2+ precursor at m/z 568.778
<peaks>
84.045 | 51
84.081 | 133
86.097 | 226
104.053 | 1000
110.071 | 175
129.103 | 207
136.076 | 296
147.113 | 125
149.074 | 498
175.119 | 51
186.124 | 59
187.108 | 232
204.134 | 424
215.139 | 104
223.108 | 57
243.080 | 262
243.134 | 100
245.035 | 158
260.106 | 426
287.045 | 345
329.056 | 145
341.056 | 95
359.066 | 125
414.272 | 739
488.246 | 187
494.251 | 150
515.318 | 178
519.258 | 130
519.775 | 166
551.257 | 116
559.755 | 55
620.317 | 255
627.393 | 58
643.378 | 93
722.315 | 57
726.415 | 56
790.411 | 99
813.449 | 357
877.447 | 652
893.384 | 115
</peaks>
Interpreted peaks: {"y1": 147.113, "y2": 204.134, "y4": 414.272, "y5": 515.318, "y6": 643.378, "y7": 790.411, "y8": 877.447, "b2": 260.106, "y1-H2O": 129.103, "y2-H2O": 186.124, "y2-NH3": 187.108, "y7-CH4SO": 726.415, "y8-CH4SO": 813.449, "y9-H2O 2+": 494.251, "b2-NH3": 243.080, "Imm-Q-NH3": 84.045, "Imm-K-NH3": 84.081, "Imm-L/I": 86.097, "Imm-M": 104.053}
Peptide: MQSM(ox)QTPLGK [0.99]
Modifications: oxidation on M4
Formula: C46H81N13O16S2
Intensity explained: 62%
Bond coverage: 7 of 9
Residues the ladder does not order: M1-Q2, P7-L8

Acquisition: This one is from Homo sapiens. Conditions of this sample: strain: U2OS; treatment: hydroxyurea; time: 24 h; extract: His10-SUMO-2 conjugate purification (denaturing). Proteolysis: trypsin. Fragmentation type: HCD.